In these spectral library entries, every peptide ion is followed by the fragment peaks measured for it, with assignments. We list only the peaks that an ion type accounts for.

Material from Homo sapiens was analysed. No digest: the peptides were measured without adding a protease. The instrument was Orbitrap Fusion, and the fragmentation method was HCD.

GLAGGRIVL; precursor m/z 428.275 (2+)
(86.096,52.9%) imm(L/I)
(112.087,3.4%) imm(R-NH3)
(115.050,2.7%) int GG
(129.066,2.4%) int AG
(132.102,10.1%) y1
(143.118,89.4%) a2
(171.113,42.4%) b2
(231.170,3.0%) y2
(242.150,8.0%) b3
(271.151,3.7%) int GGR
(342.188,9.2%) int AGGR
(343.221,12.4%) y7++
(362.727,4.9%) b8++
(419.269,5.3%) precursor-H2O++
(512.293,3.3%) b6
(557.377,8.0%) y5
(614.398,49.0%) y6
(625.378,4.9%) b7
(685.434,100.0%) y7
(696.450,2.1%) a8
(724.445,10.3%) b8
ID confidence: 0.99

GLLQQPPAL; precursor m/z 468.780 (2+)
(84.044,4.9%) imm(Q-NH3)
(86.096,52.4%) imm(L/I)
(101.071,5.2%) imm(Q)
(132.102,19.4%) y1
(141.102,5.4%) int PA-CO
(143.118,14.7%) a2
(169.097,10.6%) int PA
(171.113,7.9%) b2
(195.113,3.4%) int PP
(203.139,4.8%) y2
(242.150,11.4%) int LQ
(257.125,7.6%) int QQ
(266.150,5.7%) int PPA
(284.197,8.0%) b3
(300.192,17.9%) y3
(370.209,4.6%) int LQQ
(397.245,100.0%) y4
(412.256,10.2%) b4
(512.320,2.2%) a5
(522.304,3.7%) b5-H2O
(523.289,6.8%) b5-NH3
(525.304,4.1%) y5
(540.315,35.1%) b5
(637.367,4.3%) b6
(805.456,11.4%) b8
ID confidence: 0.99

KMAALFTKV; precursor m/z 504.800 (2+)
(84.080,100.0%) imm(K-NH3)
(86.096,50.2%) imm(L/I)
(118.086,9.1%) y1
(120.080,16.3%) imm(F)
(229.154,6.6%) y2-NH3
(246.181,10.4%) y2
(256.165,6.6%) int AAL
(274.121,9.2%) int MAA
(347.228,6.1%) y3
(494.297,5.2%) y4
(496.287,9.1%) precursor-NH3++
(662.369,5.3%) b6
(749.455,13.1%) y7
(763.419,12.4%) b7
(880.496,14.0%) y8
ID confidence: 0.99